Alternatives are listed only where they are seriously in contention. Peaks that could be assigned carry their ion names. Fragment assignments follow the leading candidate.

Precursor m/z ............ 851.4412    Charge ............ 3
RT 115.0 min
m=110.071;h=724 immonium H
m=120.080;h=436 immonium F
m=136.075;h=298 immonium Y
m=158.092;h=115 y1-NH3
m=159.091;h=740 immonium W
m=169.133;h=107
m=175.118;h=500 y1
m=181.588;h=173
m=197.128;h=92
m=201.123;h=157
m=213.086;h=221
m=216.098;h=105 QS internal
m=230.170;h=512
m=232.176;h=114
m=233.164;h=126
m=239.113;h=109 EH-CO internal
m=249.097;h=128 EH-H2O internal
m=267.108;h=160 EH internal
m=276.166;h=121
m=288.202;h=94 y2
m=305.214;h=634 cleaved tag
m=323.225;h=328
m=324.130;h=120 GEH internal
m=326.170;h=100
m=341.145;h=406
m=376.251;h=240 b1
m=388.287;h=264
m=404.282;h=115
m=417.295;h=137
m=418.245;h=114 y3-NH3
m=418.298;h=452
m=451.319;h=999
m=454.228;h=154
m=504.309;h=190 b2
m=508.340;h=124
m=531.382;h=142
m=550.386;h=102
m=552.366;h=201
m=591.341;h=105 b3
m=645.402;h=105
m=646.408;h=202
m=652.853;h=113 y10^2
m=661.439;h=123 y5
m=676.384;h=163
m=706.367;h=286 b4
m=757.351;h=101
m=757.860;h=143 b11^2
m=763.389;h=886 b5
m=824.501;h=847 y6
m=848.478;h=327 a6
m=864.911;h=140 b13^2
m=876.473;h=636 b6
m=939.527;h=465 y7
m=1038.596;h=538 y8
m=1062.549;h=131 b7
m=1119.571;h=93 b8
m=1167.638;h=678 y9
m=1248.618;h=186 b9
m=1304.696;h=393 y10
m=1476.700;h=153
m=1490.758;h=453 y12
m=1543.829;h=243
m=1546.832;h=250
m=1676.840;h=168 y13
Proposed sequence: (+304.21)-AQSDGIWGEHEVDYILFLR
Estimated confidence: 0.99
PTMs: a TMTpro tag on the N-terminus
Intensity explained: 64%
Bond coverage: 16 of 18
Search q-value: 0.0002
Protein: Isopentenyl-diphosphate Delta-isomerase 1 (Idi1, P58044)
Species: Mus musculus
Observed mass: 2551.302 Da
Residues whose order the peaks leave open: I15-F17

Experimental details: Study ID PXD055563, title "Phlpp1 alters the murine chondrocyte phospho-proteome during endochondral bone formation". Species: Mus musculus. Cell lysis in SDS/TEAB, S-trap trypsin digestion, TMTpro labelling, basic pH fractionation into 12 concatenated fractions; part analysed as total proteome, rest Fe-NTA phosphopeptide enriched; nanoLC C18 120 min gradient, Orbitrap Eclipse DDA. Protease: trypsin.